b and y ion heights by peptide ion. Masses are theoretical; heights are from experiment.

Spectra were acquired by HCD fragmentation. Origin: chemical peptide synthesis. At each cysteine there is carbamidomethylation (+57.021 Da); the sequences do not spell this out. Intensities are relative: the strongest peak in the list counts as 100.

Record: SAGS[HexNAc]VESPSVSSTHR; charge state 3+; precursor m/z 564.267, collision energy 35
mz:159.076 int:34 [b2] | mz:175.119 int:34 [y1] | mz:216.098 int:15 [b3] | mz:312.178 int:4 [y2] | mz:413.226 int:3 [y3] | mz:435.725 int:21 [y8++] | mz:479.241 int:8 [y9++] | mz:500.258 int:5 [y4] |
mz:587.290 int:28 [y5] | mz:686.358 int:5 [y6] | mz:773.390 int:13 [y7] | mz:870.443 int:100 [y8] | mz:957.475 int:64 [y9] | mz:1086.517 int:75 [y10] | mz:1185.586 int:13 [y11]

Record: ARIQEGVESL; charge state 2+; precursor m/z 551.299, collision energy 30
mz:132.102 int:39 [y1] | mz:219.134 int:73 [y2] | mz:228.146 int:4 [b2] | mz:299.669 int:1 [b5++] | mz:328.180 int:8 [b6++] | mz:341.230 int:2 [b3] | mz:348.177 int:6 [y3] | mz:377.714 int:8 [b7++] |
mz:442.235 int:4 [b8++] | mz:469.288 int:12 [b4] | mz:485.751 int:4 [b9++] | mz:598.331 int:17 [b5] | mz:655.352 int:41 [b6] | mz:754.421 int:79 [b7] | mz:883.463 int:100 [b8] | mz:970.495 int:24 [b9]

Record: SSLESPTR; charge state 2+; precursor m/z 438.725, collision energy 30
mz:175.071 int:18 [b2] | mz:175.119 int:13 [y1] | mz:288.155 int:3 [b3] | mz:351.693 int:3 [y6++] | mz:373.219 int:23 [y3] | mz:417.198 int:1 [b4] | mz:460.251 int:92 [y4] | mz:589.294 int:100 [y5] |
mz:702.378 int:51 [y6] | mz:789.410 int:5 [y7]

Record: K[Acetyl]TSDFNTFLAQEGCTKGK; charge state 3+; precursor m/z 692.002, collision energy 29
mz:147.113 int:11 [y1] | mz:204.134 int:24 [y2] | mz:272.160 int:44 [b2] | mz:332.229 int:8 [y3] | mz:359.193 int:6 [b3] | mz:368.169 int:5 [b6++] | mz:390.189 int:3 [y7++] | mz:418.693 int:23 [b7++] |
mz:433.277 int:12 [y4] | mz:454.219 int:9 [y8++] | mz:474.219 int:15 [b4] | mz:489.737 int:21 [y9++] | mz:492.227 int:11 [b8++] | mz:546.279 int:13 [y10++] | mz:548.769 int:10 [b9++] | mz:584.288 int:3 [b10++] |
mz:593.308 int:11 [y5] | mz:619.814 int:8 [y11++] | mz:621.288 int:11 [b5] | mz:650.329 int:50 [y6] | mz:670.337 int:11 [y12++] | mz:727.359 int:12 [y13++] | mz:735.331 int:19 [b6] | mz:779.372 int:53 [y7] |
mz:800.893 int:22 [y14++] | mz:836.378 int:36 [b7] | mz:858.406 int:16 [y15++] | mz:901.923 int:93 [y16++] | mz:907.430 int:49 [y8] | mz:952.446 int:44 [y17++] | mz:978.467 int:100 [y9] | mz:983.447 int:18 [b8] |
mz:1091.551 int:49 [y10] | mz:1238.620 int:20 [y11] | mz:1339.667 int:6 [y12]

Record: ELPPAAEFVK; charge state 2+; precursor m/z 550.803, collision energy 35
mz:147.113 int:12 [y1] | mz:243.134 int:8 [b2] | mz:246.181 int:3 [y2] | mz:381.213 int:46 [y7++] | mz:393.250 int:4 [y3] | mz:429.740 int:100 [y8++] | mz:522.292 int:3 [y4] | mz:593.329 int:6 [y5] |
mz:664.366 int:12 [y6] | mz:761.419 int:58 [y7] | mz:858.472 int:34 [y8]

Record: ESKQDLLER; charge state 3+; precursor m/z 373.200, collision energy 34
mz:175.119 int:97 [y1] | mz:209.126 int:2 [y3++] | mz:304.162 int:79 [y2] | mz:417.246 int:100 [y3] | mz:473.235 int:2 [b4] | mz:530.330 int:16 [y4] | mz:588.262 int:5 [b5] | mz:645.357 int:7 [y5] |
mz:773.415 int:6 [y6]

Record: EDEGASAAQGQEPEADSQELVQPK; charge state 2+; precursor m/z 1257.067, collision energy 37
mz:147.113 int:19 [y1] | mz:244.166 int:100 [y2] | mz:245.077 int:22 [b2] | mz:372.224 int:28 [y3] | mz:471.293 int:21 [y4] | mz:502.178 int:12 [b5] | mz:584.377 int:28 [y5] | mz:589.210 int:11 [b6] |
mz:660.247 int:18 [b7] | mz:713.419 int:12 [y6] | mz:731.284 int:14 [b8] | mz:916.364 int:7 [b10] | mz:928.510 int:29 [y8] | mz:1043.537 int:10 [y9] | mz:1114.574 int:21 [y10] | mz:1340.669 int:59 [y12] |
mz:1469.712 int:9 [y13] | mz:1654.792 int:14 [y15]

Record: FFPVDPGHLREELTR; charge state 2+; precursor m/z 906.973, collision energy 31
mz:175.119 int:2 [y1] | mz:604.331 int:100 [y10++] | mz:759.905 int:3 [y13++] | mz:897.425 int:2 [b8]

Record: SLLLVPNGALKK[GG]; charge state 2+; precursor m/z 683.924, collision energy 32
mz:201.123 int:20 [b2] | mz:261.156 int:4 [y1] | mz:314.207 int:54 [b3] | mz:389.251 int:13 [y2] | mz:421.248 int:9 [y7++] | mz:427.292 int:26 [b4] | mz:470.782 int:1 [y8++] | mz:502.335 int:6 [y3] |
mz:526.360 int:3 [b5] | mz:630.393 int:6 [y5] | mz:744.436 int:3 [y6] | mz:841.489 int:100 [y7] | mz:940.557 int:15 [y8] | mz:1053.641 int:6 [y9] | mz:1166.726 int:2 [y10]

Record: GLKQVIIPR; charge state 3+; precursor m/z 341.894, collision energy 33
mz:136.589 int:2 [y2++] | mz:171.113 int:4 [b2] | mz:175.119 int:61 [y1] | mz:249.674 int:21 [y4++] | mz:272.172 int:100 [y2] | mz:299.208 int:8 [b3] | mz:385.256 int:69 [y3] | mz:427.266 int:31 [b4] |
mz:498.340 int:33 [y4] | mz:526.335 int:31 [b5] | mz:597.408 int:4 [y5] | mz:639.419 int:6 [b6] | mz:725.467 int:3 [y6]

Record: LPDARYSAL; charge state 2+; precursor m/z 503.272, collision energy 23
mz:132.102 int:4 [y1] | mz:203.139 int:2 [y2] | mz:211.144 int:5 [b2] | mz:326.171 int:1 [b3] | mz:402.206 int:2 [b7++] | mz:437.725 int:10 [b8++] | mz:446.730 int:100 [y8++] | mz:680.373 int:4 [y6] |
mz:795.400 int:17 [y7] | mz:803.405 int:2 [b7] | mz:874.442 int:5 [b8] | mz:892.452 int:19 [y8]

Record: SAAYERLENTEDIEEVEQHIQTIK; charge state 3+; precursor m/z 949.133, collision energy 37
mz:147.113 int:32 [y1] | mz:159.076 int:34 [b2] | mz:230.114 int:27 [b3] | mz:260.197 int:8 [y2] | mz:361.245 int:16 [y3] | mz:370.227 int:5 [y6++] | mz:489.303 int:22 [y4] | mz:602.387 int:16 [y5] |
mz:678.321 int:12 [b6] | mz:690.307 int:20 [b12++] | mz:739.446 int:24 [y6] | mz:791.405 int:7 [b7] | mz:867.505 int:8 [y7] | mz:920.447 int:42 [b8] | mz:996.547 int:25 [y8] | mz:1034.490 int:29 [b9] |
mz:1095.616 int:17 [y9] | mz:1122.506 int:8 [b19++] | mz:1135.538 int:5 [b10] | mz:1224.658 int:7 [y10] | mz:1264.580 int:17 [b11] | mz:1353.701 int:8 [y11] | mz:1379.607 int:100 [b12]

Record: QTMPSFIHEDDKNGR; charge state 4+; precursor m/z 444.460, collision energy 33
mz:175.119 int:11 [y1] | mz:230.114 int:5 [b2] | mz:232.140 int:17 [y2] | mz:237.643 int:11 [y4++] | mz:295.156 int:34 [y5++] | mz:324.149 int:4 [y8+++] | mz:346.183 int:49 [y3] | mz:352.670 int:4 [y6++] |
mz:361.154 int:1 [b3] | mz:361.844 int:2 [y9+++] | mz:410.867 int:2 [y10+++] | mz:417.191 int:8 [y7++] | mz:439.878 int:6 [y11+++] | mz:472.229 int:40 [y12+++] | mz:474.278 int:21 [y4] | mz:485.720 int:100 [y8++] |
mz:542.263 int:27 [y9++] | mz:589.305 int:14 [y5] | mz:615.797 int:22 [y10++] | mz:659.313 int:55 [y11++] | mz:704.332 int:21 [y6] | mz:707.839 int:19 [y12++] | mz:833.375 int:31 [y7] | mz:970.434 int:17 [y8] |
mz:1083.518 int:3 [y9]